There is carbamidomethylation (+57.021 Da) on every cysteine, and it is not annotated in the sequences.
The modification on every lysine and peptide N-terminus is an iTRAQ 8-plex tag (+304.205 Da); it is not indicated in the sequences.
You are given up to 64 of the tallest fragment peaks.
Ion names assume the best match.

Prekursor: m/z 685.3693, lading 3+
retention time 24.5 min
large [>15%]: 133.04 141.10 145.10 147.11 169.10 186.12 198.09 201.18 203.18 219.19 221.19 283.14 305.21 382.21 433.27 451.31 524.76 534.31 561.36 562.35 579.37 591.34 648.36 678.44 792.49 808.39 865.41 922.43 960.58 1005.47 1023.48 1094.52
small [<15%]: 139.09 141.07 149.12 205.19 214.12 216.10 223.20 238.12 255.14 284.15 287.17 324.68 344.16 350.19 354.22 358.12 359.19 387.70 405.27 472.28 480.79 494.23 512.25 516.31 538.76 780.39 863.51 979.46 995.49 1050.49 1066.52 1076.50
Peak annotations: 451.31 [y1 +K], 579.37 [y2 +Q], 678.44 [y3 +V], 792.49 [y4 +N], 863.51 [y5 +A], 960.58 [y6 +P], 480.79 [y6++], 516.31 [y7++ +A], 433.27 [b1 +Q], 534.31 [b2 +T], 591.34 [b3 +G], 648.36 [b4 +G], 808.39 [b5 +C], 865.41 [b6 +G], 922.43 [b7 +G], 1023.48 [b8 +T], 1094.52 [b9 +A], 561.36 [y2-H2O], 562.35 [y2-NH3], 472.28 [y6-NH3++], 1005.47 [b8-H2O], 1076.50 [b9-H2O], 405.27 [a1], 780.39 [a5], 995.49 [a8], 1066.52 [a9], 169.10 [int(AP)], 186.12 [int(NV-CO)], 198.09 [int(TGG-H2O)], 214.12 [int(NV)], 216.10 [int(TGG)], 283.14 [int(PAN)], 133.04 [imm C(cam)], 305.21 [whole tag]
Assignment: QTGGCGGTAPANVQK
Assignment confidence: confident
Molecular formula: C71[13C]14H144N26[15N]2O28S
Monoisotopic mass: 2053.0836 Da
Precursor error: +1.2 ppm
Share of listed intensity explained: 68%
Bond coverage: 14 of 14
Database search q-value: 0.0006
Neutral mass: 2053.086 Da

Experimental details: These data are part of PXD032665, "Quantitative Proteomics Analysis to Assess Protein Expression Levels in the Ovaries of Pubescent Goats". This sample is of Capra hircus origin. Recorded for this sample: strain: Anhui white goat; material: ovary; itraq mix: prepubertal and pubertal ovaries. Protease used: trypsin. Instrument used: Q Exactive HF.